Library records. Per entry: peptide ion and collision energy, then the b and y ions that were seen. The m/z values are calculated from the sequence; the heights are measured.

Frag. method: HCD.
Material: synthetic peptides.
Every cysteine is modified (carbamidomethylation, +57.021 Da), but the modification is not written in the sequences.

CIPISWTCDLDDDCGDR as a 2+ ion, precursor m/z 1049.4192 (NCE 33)
175.119 : 44 "y1" | 274.122 : 97 "b2" | 347.167 : 13 "y3" | 371.175 : 39 "b3" | 507.198 : 76 "y4" | 622.225 : 48 "y5"
737.252 : 53 "y6" | 852.279 : 17 "y7" | 912.862 : 59 "y15(2+)" | 965.363 : 59 "y8" | 1080.390 : 42 "y9" | 1240.421 : 46 "y10"
1341.468 : 100 "y11" | 1527.547 : 16 "y12" | 1614.579 : 60 "y13"

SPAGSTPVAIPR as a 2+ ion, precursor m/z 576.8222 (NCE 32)
175.119 : 4 "y1" | 185.092 : 36 "b2" | 256.129 : 22 "b3" | 272.172 : 21 "y2" | 313.151 : 15 "b4" | 326.711 : 7 "y6(2+)"
377.235 : 2 "y7(2+)" | 385.256 : 4 "y3" | 400.183 : 6 "b5" | 456.293 : 9 "y4" | 501.230 : 4 "b6" | 533.306 : 26 "y11(2+)"
555.361 : 3 "y5" | 652.414 : 100 "y6" | 753.462 : 28 "y7" | 840.494 : 25 "y8" | 897.515 : 66 "y9" | 968.552 : 55 "y10"
978.525 : 1 "b11" | 1065.605 : 2 "y11"

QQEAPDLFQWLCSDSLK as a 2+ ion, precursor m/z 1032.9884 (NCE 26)
147.113 : 4 "y1" | 257.124 : 18 "b2" | 260.197 : 2 "y2" | 347.229 : 7 "y3" | 386.167 : 14 "b3" | 457.204 : 17 "b4"
462.256 : 3 "y4" | 549.288 : 12 "y5" | 709.319 : 26 "y6" | 782.368 : 4 "b7" | 804.890 : 51 "y13(2+)" | 822.403 : 23 "y7"
840.409 : 9 "y14(2+)" | 904.930 : 2 "y15(2+)" | 929.436 : 5 "b8" | 968.959 : 3 "y16(2+)" | 1008.482 : 38 "y8" | 1057.495 : 4 "b9"
1136.541 : 33 "y9" | 1243.574 : 2 "b10" | 1283.609 : 34 "y10" | 1396.693 : 13 "y11" | 1511.720 : 4 "y12" | 1608.773 : 100 "y13"
1679.810 : 17 "y14" | 1808.852 : 16 "y15"

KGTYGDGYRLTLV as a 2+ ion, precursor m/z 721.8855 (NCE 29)
118.086 : 6 "y1" | 186.124 : 42 "b2" | 231.170 : 18 "y2" | 287.171 : 23 "b3" | 450.235 : 21 "b4" | 499.738 : 15 "b9(2+)"
507.256 : 6 "b5" | 556.280 : 10 "b10(2+)" | 601.403 : 11 "y5" | 606.804 : 53 "b11(2+)" | 622.283 : 48 "b6" | 629.327 : 3 "y11(2+)"
663.346 : 85 "b12(2+)" | 679.305 : 3 "b7" | 764.466 : 9 "y6" | 821.488 : 100 "y7" | 842.368 : 5 "b8" | 936.515 : 23 "y8"
993.536 : 92 "y9" | 998.469 : 2 "b9" | 1111.553 : 3 "b10" | 1156.600 : 49 "y10" | 1212.601 : 4 "b11" | 1257.647 : 34 "y11"
1314.669 : 94 "y12"

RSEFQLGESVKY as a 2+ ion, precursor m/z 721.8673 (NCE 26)
182.081 : 5 "y1" | 310.176 : 42 "y2" | 373.183 : 4 "b3" | 381.201 : 2 "b6(2+)" | 409.245 : 5 "y3" | 409.711 : 3 "b7(2+)"
474.233 : 4 "b8(2+)" | 496.277 : 8 "y4" | 517.749 : 5 "b9(2+)" | 520.251 : 3 "b4" | 625.319 : 2 "y5" | 631.330 : 4 "b11(2+)"
648.310 : 12 "b5" | 682.341 : 6 "y6" | 761.394 : 19 "b6" | 795.425 : 3 "y7" | 818.416 : 6 "b7" | 923.483 : 1 "y8"
947.458 : 23 "b8" | 1034.490 : 28 "b9" | 1070.552 : 1 "y9" | 1133.559 : 100 "b10" | 1261.654 : 4 "b11"

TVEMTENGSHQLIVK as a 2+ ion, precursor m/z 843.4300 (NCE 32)
147.113 : 88 "y1" | 201.123 : 100 "b2" | 246.181 : 53 "y2" | 330.166 : 99 "b3" | 472.349 : 18 "y4" | 607.759 : 16 "b11(2+)"
678.851 : 29 "y12(2+)" | 743.372 : 73 "y13(2+)" | 881.520 : 45 "y8" | 995.563 : 63 "y9" | 1124.606 : 52 "y10" | 1225.654 : 73 "y11"
1327.595 : 76 "b12" | 1356.694 : 27 "y12" | 1440.679 : 18 "b13"

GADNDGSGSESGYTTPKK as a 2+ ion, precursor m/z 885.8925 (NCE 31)
129.066 : 10 "b2" | 147.113 : 6 "y1" | 244.093 : 17 "b3" | 275.208 : 11 "y2" | 358.136 : 11 "b4" | 372.261 : 100 "y3"
473.163 : 27 "b5" | 473.308 : 32 "y4" | 574.356 : 23 "y5" | 617.216 : 7 "b7" | 621.304 : 3 "y12(2+)" | 649.815 : 17 "y13(2+)"
674.238 : 2 "b8" | 707.328 : 13 "y14(2+)" | 737.419 : 8 "y6" | 764.350 : 39 "y15(2+)" | 794.441 : 23 "y7" | 821.863 : 33 "y16(2+)"
857.382 : 2 "y17(2+)" | 881.473 : 46 "y8" | 890.312 : 3 "b10" | 1010.515 : 28 "y9" | 1097.547 : 27 "y10" | 1154.569 : 71 "y11"
1241.601 : 31 "y12" | 1298.622 : 62 "y13" | 1413.649 : 17 "y14"

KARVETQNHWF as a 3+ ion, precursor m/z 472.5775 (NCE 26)
166.086 : 35 "y1" | 292.679 : 2 "b5(2+)" | 343.203 : 3 "b6(2+)" | 352.166 : 22 "y2" | 407.233 : 2 "b7(2+)" | 416.690 : 1 "y6(2+)"
489.224 : 3 "y3" | 532.783 : 100 "b9(2+)" | 584.352 : 1 "b5" | 603.267 : 4 "y4" | 608.797 : 5 "y9(2+)" | 625.823 : 15 "b10(2+)"
644.315 : 50 "y10(2+)" | 731.326 : 3 "y5" | 832.374 : 4 "y6" | 927.501 : 8 "b8"

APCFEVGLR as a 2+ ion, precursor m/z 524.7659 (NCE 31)
169.097 : 10 "b2" | 175.119 : 5 "y1" | 288.203 : 1 "y2" | 329.128 : 9 "b3" | 345.224 : 9 "y3" | 440.721 : 8 "y7(2+)"
444.293 : 13 "y4" | 476.196 : 1 "b4" | 489.247 : 100 "y8(2+)" | 573.336 : 24 "y5" | 605.239 : 1 "b5" | 704.307 : 1 "b6"
720.404 : 53 "y6" | 880.435 : 56 "y7" | 977.487 : 4 "y8"

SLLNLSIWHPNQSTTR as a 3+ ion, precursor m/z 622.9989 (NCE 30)
175.119 : 6 "y1" | 201.123 : 43 "b2" | 314.207 : 9 "b3" | 402.204 : 3 "y7(2+)" | 428.250 : 6 "b4" | 470.733 : 16 "y8(2+)"
563.773 : 21 "y9(2+)" | 620.315 : 12 "y10(2+)" | 663.831 : 45 "y11(2+)" | 720.373 : 31 "y12(2+)" | 777.395 : 56 "y13(2+)" | 803.401 : 100 "y7"
833.937 : 47 "y14(2+)" | 927.530 : 3 "b8" | 940.460 : 34 "y8" | 1126.539 : 18 "y9" | 1239.623 : 2 "y10" | 1326.655 : 3 "y11"

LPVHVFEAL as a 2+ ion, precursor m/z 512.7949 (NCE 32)
132.102 : 100 "y1" | 203.139 : 53 "y2" | 211.144 : 6 "b2" | 411.729 : 16 "b7(2+)" | 447.271 : 24 "b4" | 456.253 : 7 "y8(2+)"
546.340 : 29 "b5" | 693.408 : 19 "b6" | 822.451 : 49 "b7" | 893.488 : 41 "b8" | 911.499 : 12 "y8"